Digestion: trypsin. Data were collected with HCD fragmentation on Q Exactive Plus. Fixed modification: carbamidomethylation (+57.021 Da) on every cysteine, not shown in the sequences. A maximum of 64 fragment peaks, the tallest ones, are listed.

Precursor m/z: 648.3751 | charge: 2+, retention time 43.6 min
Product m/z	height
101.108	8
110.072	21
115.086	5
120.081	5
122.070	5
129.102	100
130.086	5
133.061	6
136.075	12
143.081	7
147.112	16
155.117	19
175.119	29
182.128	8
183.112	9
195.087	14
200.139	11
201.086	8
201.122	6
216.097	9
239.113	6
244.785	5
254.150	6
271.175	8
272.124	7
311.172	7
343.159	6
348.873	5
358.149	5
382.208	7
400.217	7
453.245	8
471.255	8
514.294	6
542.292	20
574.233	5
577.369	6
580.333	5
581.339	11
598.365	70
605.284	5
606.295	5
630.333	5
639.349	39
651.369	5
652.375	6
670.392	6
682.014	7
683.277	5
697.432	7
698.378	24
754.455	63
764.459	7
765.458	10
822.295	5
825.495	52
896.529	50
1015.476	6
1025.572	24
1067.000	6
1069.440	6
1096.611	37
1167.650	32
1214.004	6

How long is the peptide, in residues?
The peptide has 13 residues.

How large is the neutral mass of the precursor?
Taking the proton mass 1.00728 off the m/z and then multiplying by 2 gives 1294.736 Da.

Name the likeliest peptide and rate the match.
KAAEAAGVPVNLR (high)

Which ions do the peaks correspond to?
175.119 -> y(1), 598.365 -> y(5), 697.432 -> y(6), 754.455 -> y(7), 825.495 -> y(8), 896.529 -> y(9), 1025.572 -> y(10), 1096.611 -> y(11), 1167.650 -> y(12), 200.139 -> b(2), 271.175 -> b(3), 400.217 -> b(4), 471.255 -> b(5), 542.292 -> b(6), 698.378 -> b(8), 581.339 -> y(5)-17, 182.128 -> b(2)-18, 183.112 -> b(2)-17, 254.150 -> b(3)-17, 382.208 -> b(4)-18, 453.245 -> b(5)-18, 101.108 -> a(1), 514.294 -> a(6), 115.086 -> int. AA-28, 143.081 -> int. AA, 201.086 -> int. AE, 272.124 -> int. AAE, 311.172 -> int. PVN, 343.159 -> int. AAEA

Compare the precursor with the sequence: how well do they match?
The m/z should be 648.3751 in theory, so the error is -0.1 ppm.

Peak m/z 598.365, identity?
It is y(5) at m/z 598.365: the last 5 residues (PVNLR), charge 1+.